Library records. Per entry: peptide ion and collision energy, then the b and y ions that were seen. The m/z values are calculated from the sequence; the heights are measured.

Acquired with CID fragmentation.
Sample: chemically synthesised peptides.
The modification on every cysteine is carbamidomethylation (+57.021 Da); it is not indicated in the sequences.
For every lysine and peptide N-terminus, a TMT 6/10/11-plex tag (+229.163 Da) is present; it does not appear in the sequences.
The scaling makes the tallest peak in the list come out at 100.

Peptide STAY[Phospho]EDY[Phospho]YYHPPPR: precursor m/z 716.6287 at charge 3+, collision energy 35
233.642 3 y4++
272.172 2 y2
302.172 9 y5++
317.202 2 b1
369.224 10 y3
383.703 4 y6++
418.250 2 b2
465.235 15 y7++
466.277 84 y4
489.287 12 b3
586.750 26 y8++
603.336 22 y5
644.263 16 y9++
708.785 100 y10++
732.317 8 b4
766.399 9 y6
830.299 8 y11++
841.804 60 b10++
861.359 8 b5
865.818 7 y12++
890.331 4 b11++
916.342 2 y13++
929.463 9 y7
938.857 3 b12++
976.386 19 b6
987.383 20 b13++
1172.492 2 y8
1219.416 15 b7
1287.519 2 y9
1382.479 4 b8
1545.542 8 b9

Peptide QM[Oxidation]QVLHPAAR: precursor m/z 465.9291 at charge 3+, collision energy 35
175.119 3 y1
207.627 3 y4++
276.156 14 y5++
317.193 14 y3
358.229 3 b1
414.246 100 y4
491.771 29 b6++
505.264 6 b2
551.305 43 y5
611.334 6 b9++
633.323 17 b3
664.389 20 y6
732.391 17 b4
845.475 26 b5

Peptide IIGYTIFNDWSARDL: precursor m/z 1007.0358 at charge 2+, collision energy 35
343.254 17 b1
403.230 1 y3
456.338 10 b2
474.267 1 y4
513.360 9 b3
561.299 4 y5
562.262 4 y9++
618.804 2 y10++
669.328 1 y11++
676.423 12 b4
747.378 75 y6
777.471 16 b5
779.370 25 y13++
835.912 5 y14++
862.405 13 y7
883.975 38 b13++
890.555 15 b6
941.488 100 b14++
976.448 32 y8
1037.623 7 b7
1123.517 13 y9
1151.666 4 b8
1236.601 12 y10
1266.693 61 b9
1337.648 9 y11
1452.772 3 b10
1500.712 4 y12
1539.804 4 b11
1557.733 20 y13
1610.842 1 b12
1670.817 20 y14